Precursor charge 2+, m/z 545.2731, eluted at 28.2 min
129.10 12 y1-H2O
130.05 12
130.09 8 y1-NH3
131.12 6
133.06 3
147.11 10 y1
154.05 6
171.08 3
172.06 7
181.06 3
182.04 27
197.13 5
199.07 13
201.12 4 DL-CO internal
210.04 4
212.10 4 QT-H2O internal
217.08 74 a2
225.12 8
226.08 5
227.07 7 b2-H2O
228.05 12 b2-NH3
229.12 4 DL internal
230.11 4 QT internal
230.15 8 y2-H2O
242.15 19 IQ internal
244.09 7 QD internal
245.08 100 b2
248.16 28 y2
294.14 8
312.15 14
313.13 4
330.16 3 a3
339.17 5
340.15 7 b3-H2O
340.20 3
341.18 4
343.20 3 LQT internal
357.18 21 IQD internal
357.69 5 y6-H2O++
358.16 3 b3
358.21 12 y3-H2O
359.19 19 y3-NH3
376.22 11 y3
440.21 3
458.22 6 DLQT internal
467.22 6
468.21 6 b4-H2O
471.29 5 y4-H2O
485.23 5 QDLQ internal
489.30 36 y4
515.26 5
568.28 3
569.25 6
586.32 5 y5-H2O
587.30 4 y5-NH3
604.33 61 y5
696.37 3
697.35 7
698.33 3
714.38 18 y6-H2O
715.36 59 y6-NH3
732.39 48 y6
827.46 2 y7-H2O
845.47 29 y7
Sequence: N[+0.9840]EIQDLQTK (confidence 99%)
Formula: C45H76N12O19; Calculated monoisotopic mass: 1088.5350 Da; Precursor error: -3.0 ppm; Explained intensity: 79%; Protein match: Guanylate-binding protein 1 (GBP1, P32455); Residues: 574-582; Observed mass: 1088.532 Da; Order not fixed by the main ion series: N1-E2

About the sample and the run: Source organism: Homo sapiens. Proteolysis: trypsin. Peptide fragmentation: HCD.